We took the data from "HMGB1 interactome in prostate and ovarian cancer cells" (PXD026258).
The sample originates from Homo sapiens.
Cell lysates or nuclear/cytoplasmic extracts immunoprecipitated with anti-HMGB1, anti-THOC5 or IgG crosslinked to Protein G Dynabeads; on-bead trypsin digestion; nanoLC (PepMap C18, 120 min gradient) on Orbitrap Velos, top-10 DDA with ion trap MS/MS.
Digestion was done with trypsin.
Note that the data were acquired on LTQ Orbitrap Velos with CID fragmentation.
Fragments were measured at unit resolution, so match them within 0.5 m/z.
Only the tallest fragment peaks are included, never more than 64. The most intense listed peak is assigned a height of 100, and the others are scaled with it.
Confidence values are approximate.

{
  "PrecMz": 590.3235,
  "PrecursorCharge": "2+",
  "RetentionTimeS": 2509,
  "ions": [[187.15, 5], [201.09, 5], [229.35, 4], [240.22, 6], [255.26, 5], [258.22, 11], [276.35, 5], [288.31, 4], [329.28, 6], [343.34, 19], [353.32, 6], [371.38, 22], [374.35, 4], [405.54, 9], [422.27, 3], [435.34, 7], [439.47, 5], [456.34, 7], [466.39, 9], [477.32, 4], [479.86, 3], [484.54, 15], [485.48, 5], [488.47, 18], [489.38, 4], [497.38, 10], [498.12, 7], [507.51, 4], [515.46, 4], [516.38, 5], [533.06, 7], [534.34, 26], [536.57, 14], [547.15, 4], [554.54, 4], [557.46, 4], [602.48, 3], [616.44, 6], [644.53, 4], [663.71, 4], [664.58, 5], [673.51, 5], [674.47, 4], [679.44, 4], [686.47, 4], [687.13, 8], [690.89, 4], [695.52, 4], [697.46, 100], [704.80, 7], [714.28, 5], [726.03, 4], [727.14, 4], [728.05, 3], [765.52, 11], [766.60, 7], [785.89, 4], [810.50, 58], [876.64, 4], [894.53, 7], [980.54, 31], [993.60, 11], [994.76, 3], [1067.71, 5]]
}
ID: SVVETQTLFR
Certainty: 0.99
Other possibilities: -
Modified residues: none
Molecular formula: C52H86N14O17
Theoretical neutral mass: 1178.6295 Da
Precursor mass error: +2.5 ppm
Matched intensity: 19%
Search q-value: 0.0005
Protein's organism: Homo sapiens
Measured neutral mass: 1178.632 Da
Cleavage: one end was not made by the enzyme
Order not fixed by the main ion series: S1-V2, L8-R10
Fragment ions:
mz,ion
187.15,b2
258.22,a3
435.34,y3
488.47,y8-H2O²⁺
497.38,y8²⁺
516.38,b5
536.57,y4
664.58,y5
765.52,y6
766.60,y6 isotope
894.53,y7
993.60,y8
994.76,y8 isotope